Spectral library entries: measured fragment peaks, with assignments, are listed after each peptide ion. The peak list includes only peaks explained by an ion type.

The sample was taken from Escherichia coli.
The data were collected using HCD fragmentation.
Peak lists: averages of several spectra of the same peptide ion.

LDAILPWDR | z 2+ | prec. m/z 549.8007
86.098 999 immonium L/I
157.134 187 int(AI-CO)
158.093 19 y1-NH3
159.077 16 int(DA-CO)
159.092 17 immonium W
175.120 270 y1
183.150 34 int(LP-CO)
185.129 101 int(AI)
187.072 25 int(DA)
199.181 78 int(IL-CO)
201.124 164 a2
211.145 27 int(LP)
227.176 40 int(IL)
229.119 453 b2
256.145 18 int(PW-CO)
272.161 39 a3
282.146 25 b3-H2O
284.141 35 int(PW)
287.143 56 y4^2
290.147 20 y2
298.214 16 int(AIL)
300.156 560 b3
343.687 23 y5^2
385.246 114 a4
399.167 23 int(PWD)
413.241 116 b4
476.226 34 y3
556.253 77 y4-NH3
573.280 761 y4
668.357 20 y5-H2O
669.343 28 y5-NH3
686.367 491 y5
799.449 151 y6
870.488 234 y7
985.514 123 y8
Chance of being right: 99%

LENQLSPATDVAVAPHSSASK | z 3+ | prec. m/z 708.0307
147.113 120 y1
157.097 114 int(SP-CO)
185.092 130 int(SP)
215.139 366 a2
217.081 74 int(TD)
225.098 95 int(HS)
234.145 155 y2
235.119 249 int(PH)
243.109 558 int(NQ)
243.134 325 b2
252.134 100 int(PAT-H2O)
256.129 108 int(SPA)
270.145 158 int(PAT)
322.147 79 int(PHS)
339.166 239 b3-H2O
341.219 433 int(VAVA)
354.141 111 int(ENQ-H2O)
356.192 293 int(NQL)
357.178 278 b3
372.151 78 int(ENQ)
374.203 146 y4-H2O
385.172 484 int(PATD)
392.213 99 y4
443.223 87 int(NQLS)
479.246 278 y5
484.240 134 int(PATDV)
485.236 192 b4
555.277 126 int(PATDVA)
616.306 215 y6
685.352 89 b6
695.344 139 y7-H2O
710.366 72 y15-H2O^2
713.358 999 y7
719.370 203 y15^2
762.888 105 y16^2
766.381 86 y8-H2O
784.395 612 y8
883.462 372 y9
1053.571 164 y11
1168.594 152 b11
1269.642 118 y13
1437.734 92 y15
Chance of being right: 99%

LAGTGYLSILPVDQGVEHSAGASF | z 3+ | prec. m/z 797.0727
166.086 999 y1
169.133 275 int(PV-CO)
185.128 105 b2
197.128 157 int(PV)
235.107 130 y2-H2O
242.150 47 b3
244.092 51 int(DQ)
253.118 871 y2
312.155 244 int(PVD)
334.177 57 int(GYL)
363.166 50 y4-H2O
440.215 86 int(PVDQ)
497.237 46 int(PVDQG)
535.288 108 a6
563.283 120 b6
596.303 48 int(PVDQGV)
648.371 63 a7
658.354 120 b7-H2O
676.303 91 y7
676.365 63 b7
700.823 46 y14^2
745.387 317 b8-H2O
763.399 92 b8
805.345 73 y8
858.471 239 b9-H2O
876.483 132 b9
961.435 135 y10
971.555 106 b10-H2O
989.567 80 b10
1072.471 67 y11-NH3
1204.521 125 y12
1382.631 48 y14-H2O
1400.644 172 y14
Chance of being right: 99%

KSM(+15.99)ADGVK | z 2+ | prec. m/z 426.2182
129.102 999 y1-H2O
130.085 388 y1-NH3
147.112 596 y1
246.178 63 y2
303.200 385 y3
394.218 326 prec-CH4SO^2
417.702 265 prec-NH3^2
485.233 80 b5-CH4SO
489.259 91 y5
532.204 78 b5-NH3
549.231 192 b5
572.297 144 y6-CH4SO
606.247 80 b6
636.299 134 y6
641.323 148 b7-CH4SO
659.332 633 y7-CH4SO
677.322 101 a7
705.320 147 b7
723.330 482 y7
Chance of being right: 99%

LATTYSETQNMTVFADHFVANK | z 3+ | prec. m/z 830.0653
101.071 126 immonium Q
104.053 125 immonium M
110.071 202 immonium H
120.081 178 immonium F
129.102 301 y1-H2O
130.087 241 y1-NH3
136.076 999 immonium Y
147.113 288 y1
157.134 500 a2
173.092 135 int(AT)
175.108 212 int(TT-CO)
185.093 296 int(TT-H2O)
185.129 646 b2
201.124 109 int(TV)
203.103 291 int(TT)
213.088 121 int(ET-H2O)
217.082 188 int(SE)
223.108 175 int(YS-CO)
230.114 200 int(TQ)
231.098 133 int(ET)
233.093 166 int(MT)
244.130 94 y2-NH3
246.091 106 int(NM)
251.103 162 int(YS)
261.156 180 y2
268.167 190 b3-H2O
286.177 112 b3
300.120 151 int(SET-H2O)
318.129 108 int(SET)
332.194 187 y3
334.140 172 int(FAD)
344.158 113 int(TQN)
369.214 148 b4-H2O
400.163 95 int(DHF)
431.263 128 y4
578.332 142 y5
715.389 227 y6
901.456 136 y8
1048.524 322 y9
1147.601 126 y10
1248.646 193 y11
Chance of being right: 99%